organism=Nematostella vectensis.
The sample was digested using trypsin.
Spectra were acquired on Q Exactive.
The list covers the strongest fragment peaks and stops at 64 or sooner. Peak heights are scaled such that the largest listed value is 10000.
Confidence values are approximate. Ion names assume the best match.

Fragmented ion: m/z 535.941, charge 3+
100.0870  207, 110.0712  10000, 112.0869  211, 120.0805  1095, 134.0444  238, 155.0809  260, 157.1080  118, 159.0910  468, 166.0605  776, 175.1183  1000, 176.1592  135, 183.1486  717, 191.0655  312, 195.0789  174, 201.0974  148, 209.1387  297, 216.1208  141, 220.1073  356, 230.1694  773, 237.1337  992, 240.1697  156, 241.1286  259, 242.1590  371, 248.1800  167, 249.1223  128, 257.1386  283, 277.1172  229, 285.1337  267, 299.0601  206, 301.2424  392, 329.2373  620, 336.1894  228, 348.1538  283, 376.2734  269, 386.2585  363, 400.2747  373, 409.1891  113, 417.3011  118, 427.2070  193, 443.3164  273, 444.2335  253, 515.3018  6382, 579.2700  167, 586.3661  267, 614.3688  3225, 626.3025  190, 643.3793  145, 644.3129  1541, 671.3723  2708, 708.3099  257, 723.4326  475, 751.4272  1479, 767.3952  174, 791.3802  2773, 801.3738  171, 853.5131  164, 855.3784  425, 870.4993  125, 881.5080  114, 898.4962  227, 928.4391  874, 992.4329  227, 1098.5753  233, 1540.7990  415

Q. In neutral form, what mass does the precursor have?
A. 1604.801 Da, obtained as 3 × (m/z − 1.00728).

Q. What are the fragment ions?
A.
ion	m/z
y_1 +R	175.12
y_4 +AWM(ox)	579.27
y_5 +E	708.31
y_6 +F	855.38
y_7 +H	992.43
b_1 +(tmt)-V	329.24
b_2 +A	400.27
b_3 +D	515.30
b_4 +V	614.37
b_5 +H	751.43
b_6 +F	898.50
b_8 +EA	1098.58
y_1-H2O	157.11
y_3-CH4SO	444.23
y_5-CH4SO	644.31
y_6-CH4SO	791.38
y_7-CH4SO	928.44
a_1	301.24
a_5	723.43
a_6	870.50
int VH-CO	209.14
int VH	237.13
int FE-CO	249.12
int HF-CO	257.14
int FE	277.12
int HF	285.13
int FEA	348.15
immonium H	110.07
immonium R-NH3	112.09
immonium F	120.08
immonium W	159.09
intact tag	230.17

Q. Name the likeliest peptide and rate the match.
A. (tmt)-VADVHFEAWM(ox)R
Conf.: 99%

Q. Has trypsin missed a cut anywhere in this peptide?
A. Zero missed sites.

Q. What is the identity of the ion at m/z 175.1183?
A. Peak m/z 175.1183 -> y_1: the last residue (R), charge 1+.

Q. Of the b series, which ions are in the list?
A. b1, b2, b3, b4, b5, b6 and b8.